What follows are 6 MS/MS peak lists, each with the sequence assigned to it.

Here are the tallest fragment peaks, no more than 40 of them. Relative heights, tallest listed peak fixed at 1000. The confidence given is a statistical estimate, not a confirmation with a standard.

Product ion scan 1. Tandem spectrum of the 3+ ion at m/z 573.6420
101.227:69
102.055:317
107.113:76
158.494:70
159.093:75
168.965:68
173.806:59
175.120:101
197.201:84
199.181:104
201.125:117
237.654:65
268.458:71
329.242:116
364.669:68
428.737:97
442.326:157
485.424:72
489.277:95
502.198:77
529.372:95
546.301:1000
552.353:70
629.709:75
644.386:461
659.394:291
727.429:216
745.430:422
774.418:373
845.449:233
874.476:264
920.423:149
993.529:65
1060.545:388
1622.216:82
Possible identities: {"[+229.1629]-VISDTEADIGSNLR": "99%"}
Share of listed intensity explained: 74%
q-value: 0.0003
Order not fixed by the main ion series: S3-D4, S11-L13
Labelled peaks:
101.227:69 ?
102.055:317 imm E
107.113:76 ?
158.494:70 ?
159.093:75 ?
168.965:68 ?
173.806:59 ?
175.120:101 y1
197.201:84 ?
199.181:104 ?
201.125:117 IS internal
237.654:65 ?
268.458:71 ?
329.242:116 b1
364.669:68 ?
428.737:97 ?
442.326:157 b2
485.424:72 ?
489.277:95 y4
502.198:77 ?
529.372:95 ?
546.301:1000 y5
552.353:70 ?
629.709:75 ?
644.386:461 b4
659.394:291 y6
727.429:216 b5-H2O
745.430:422 b5
774.418:373 y7
845.449:233 y8
874.476:264 b6
920.423:149 ?
993.529:65 ?
1060.545:388 b8
1622.216:82 ?

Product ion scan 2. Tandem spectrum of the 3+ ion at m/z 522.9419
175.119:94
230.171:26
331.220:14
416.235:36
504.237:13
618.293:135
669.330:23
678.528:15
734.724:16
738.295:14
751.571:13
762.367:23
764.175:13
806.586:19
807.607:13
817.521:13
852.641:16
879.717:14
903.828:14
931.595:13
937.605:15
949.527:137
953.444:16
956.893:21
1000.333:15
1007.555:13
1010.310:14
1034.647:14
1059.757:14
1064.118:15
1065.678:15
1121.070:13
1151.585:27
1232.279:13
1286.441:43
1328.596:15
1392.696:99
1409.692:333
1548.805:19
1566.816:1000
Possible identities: {"[+229.1629]-ADSDSSQK[+229.1629]DR": "90%"}
Share of listed intensity explained: 65%
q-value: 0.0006
Order not fixed by the main ion series: A1-D2, S3-D4, S5-D9
Labelled peaks:
175.119:94 y1
230.171:26 whole tag
331.220:14 ?
416.235:36 b2
504.237:13 ?
618.293:135 b4
669.330:23 ?
678.528:15 ?
734.724:16 ?
738.295:14 ?
751.571:13 ?
762.367:23 ?
764.175:13 ?
806.586:19 ?
807.607:13 ?
817.521:13 ?
852.641:16 ?
879.717:14 ?
903.828:14 ?
931.595:13 ?
937.605:15 ?
949.527:137 y6
953.444:16 ?
956.893:21 ?
1000.333:15 ?
1007.555:13 ?
1010.310:14 ?
1034.647:14 ?
1059.757:14 ?
1064.118:15 ?
1065.678:15 ?
1121.070:13 ?
1151.585:27 y8
1232.279:13 ?
1286.441:43 ?
1328.596:15 ?
1392.696:99 b9
1409.692:333 ?
1548.805:19 ?
1566.816:1000 precursor

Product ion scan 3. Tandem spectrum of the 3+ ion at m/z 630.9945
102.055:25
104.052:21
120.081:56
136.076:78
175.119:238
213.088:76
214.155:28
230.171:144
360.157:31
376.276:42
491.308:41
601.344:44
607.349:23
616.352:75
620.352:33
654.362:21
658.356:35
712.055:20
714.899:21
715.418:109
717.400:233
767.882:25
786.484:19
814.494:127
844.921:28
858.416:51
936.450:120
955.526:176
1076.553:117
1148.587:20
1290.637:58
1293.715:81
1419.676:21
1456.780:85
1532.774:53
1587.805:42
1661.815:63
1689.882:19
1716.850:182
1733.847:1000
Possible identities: {"[+229.1629]-ELEGYDK[+229.1629]YMER": "99%"}
Share of listed intensity explained: 38%
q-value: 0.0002
Order not fixed by the main ion series: Y5-D6
Labelled peaks:
102.055:25 imm E
104.052:21 imm M
120.081:56 ?
136.076:78 imm Y
175.119:238 y1
213.088:76 ?
214.155:28 ?
230.171:144 whole tag
360.157:31 ?
376.276:42 ?
491.308:41 ?
601.344:44 b3
607.349:23 ?
616.352:75 ?
620.352:33 ?
654.362:21 ?
658.356:35 b4
712.055:20 ?
714.899:21 ?
715.418:109 ?
717.400:233 ?
767.882:25 ?
786.484:19 ?
814.494:127 ?
844.921:28 ?
858.416:51 ?
936.450:120 b6
955.526:176 y5
1076.553:117 ?
1148.587:20 ?
1290.637:58 y8
1293.715:81 b7
1419.676:21 y9
1456.780:85 b8
1532.774:53 y10
1587.805:42 b9
1661.815:63 ?
1689.882:19 ?
1716.850:182 b10
1733.847:1000 ?

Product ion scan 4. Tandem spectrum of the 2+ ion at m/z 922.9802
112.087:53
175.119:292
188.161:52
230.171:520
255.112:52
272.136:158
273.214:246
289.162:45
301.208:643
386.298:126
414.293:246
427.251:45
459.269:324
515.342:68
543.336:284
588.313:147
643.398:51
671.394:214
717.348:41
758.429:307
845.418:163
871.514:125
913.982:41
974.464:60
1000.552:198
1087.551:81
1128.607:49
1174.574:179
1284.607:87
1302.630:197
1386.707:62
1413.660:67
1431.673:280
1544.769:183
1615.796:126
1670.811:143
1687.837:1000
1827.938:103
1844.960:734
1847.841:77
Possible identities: {"[+229.1629]-AIEQSIEQEEGLNR": "99%"}
Share of listed intensity explained: 80%
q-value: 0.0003
Order not fixed by the main ion series: G11-L12
Labelled peaks:
112.087:53 imm R-NH3
175.119:292 y1
188.161:52 ?
230.171:520 whole tag
255.112:52 ?
272.136:158 y2-NH3
273.214:246 a1
289.162:45 y2
301.208:643 b1
386.298:126 a2
414.293:246 b2
427.251:45 ?
459.269:324 y4
515.342:68 a3
543.336:284 b3
588.313:147 y5
643.398:51 a4
671.394:214 b4
717.348:41 y6
758.429:307 b5
845.418:163 y7
871.514:125 b6
913.982:41 precursor-H2O++
974.464:60 y8
1000.552:198 b7
1087.551:81 y9
1128.607:49 b8
1174.574:179 y10
1284.607:87 y11-H2O
1302.630:197 y11
1386.707:62 b10
1413.660:67 y12-H2O
1431.673:280 y12
1544.769:183 y13
1615.796:126 ?
1670.811:143 ?
1687.837:1000 ?
1827.938:103 ?
1844.960:734 precursor
1847.841:77 ?

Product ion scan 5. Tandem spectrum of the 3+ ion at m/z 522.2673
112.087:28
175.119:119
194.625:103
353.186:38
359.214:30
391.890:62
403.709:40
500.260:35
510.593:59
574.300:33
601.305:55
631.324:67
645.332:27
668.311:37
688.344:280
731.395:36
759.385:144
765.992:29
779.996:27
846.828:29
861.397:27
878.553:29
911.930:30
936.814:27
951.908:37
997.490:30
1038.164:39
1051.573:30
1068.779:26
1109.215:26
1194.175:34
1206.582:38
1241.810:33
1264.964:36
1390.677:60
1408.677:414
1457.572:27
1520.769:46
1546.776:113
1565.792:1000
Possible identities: {"[+229.1629]-ESQGGATSTEGRR": "99%"}
Share of listed intensity explained: 32%
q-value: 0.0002
Order not fixed by the main ion series: S2-Q3, S8-E10, G11-R12
Labelled peaks:
112.087:28 imm R-NH3
175.119:119 y1
194.625:103 y3++
353.186:38 y6++
359.214:30 b1
391.890:62 ?
403.709:40 y7++
500.260:35 y4-NH3
510.593:59 ?
574.300:33 b3
601.305:55 y5-NH3
631.324:67 b4
645.332:27 ?
668.311:37 ?
688.344:280 b5
731.395:36 ?
759.385:144 b6
765.992:29 ?
779.996:27 ?
846.828:29 ?
861.397:27 ?
878.553:29 ?
911.930:30 ?
936.814:27 ?
951.908:37 ?
997.490:30 ?
1038.164:39 ?
1051.573:30 ?
1068.779:26 ?
1109.215:26 ?
1194.175:34 ?
1206.582:38 y12
1241.810:33 ?
1264.964:36 ?
1390.677:60 b12
1408.677:414 ?
1457.572:27 ?
1520.769:46 ?
1546.776:113 ?
1565.792:1000 ?

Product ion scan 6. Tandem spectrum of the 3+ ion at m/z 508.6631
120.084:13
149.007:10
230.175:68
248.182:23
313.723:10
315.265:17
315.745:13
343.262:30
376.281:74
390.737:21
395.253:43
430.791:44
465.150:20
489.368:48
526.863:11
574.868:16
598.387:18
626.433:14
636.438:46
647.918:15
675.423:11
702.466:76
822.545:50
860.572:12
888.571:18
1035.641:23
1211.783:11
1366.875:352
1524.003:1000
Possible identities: {"[+229.1629]-K[+229.1629]DSVFIK[+229.1629]": "99%"}
Share of listed intensity explained: 71%
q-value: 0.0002
Order not fixed by the main ion series: K1-D2
Labelled peaks:
120.084:13 imm F
149.007:10 ?
230.175:68 whole tag
248.182:23 ?
313.723:10 ?
315.265:17 ?
315.745:13 ?
343.262:30 ?
376.281:74 y1
390.737:21 ?
395.253:43 b3++
430.791:44 ?
465.150:20 ?
489.368:48 y2
526.863:11 ?
574.868:16 b6++
598.387:18 ?
626.433:14 ?
636.438:46 y3
647.918:15 ?
675.423:11 ?
702.466:76 b2
822.545:50 y5
860.572:12 a4
888.571:18 b4
1035.641:23 b5
1211.783:11 ?
1366.875:352 ?
1524.003:1000 precursor

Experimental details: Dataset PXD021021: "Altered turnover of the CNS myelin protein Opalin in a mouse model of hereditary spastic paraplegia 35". The sample material stems from Mus musculus. Digested with trypsin. The measurements were made on LTQ Orbitrap Velos. Fragments with a clear isotope pattern were recalculated as singly charged ions.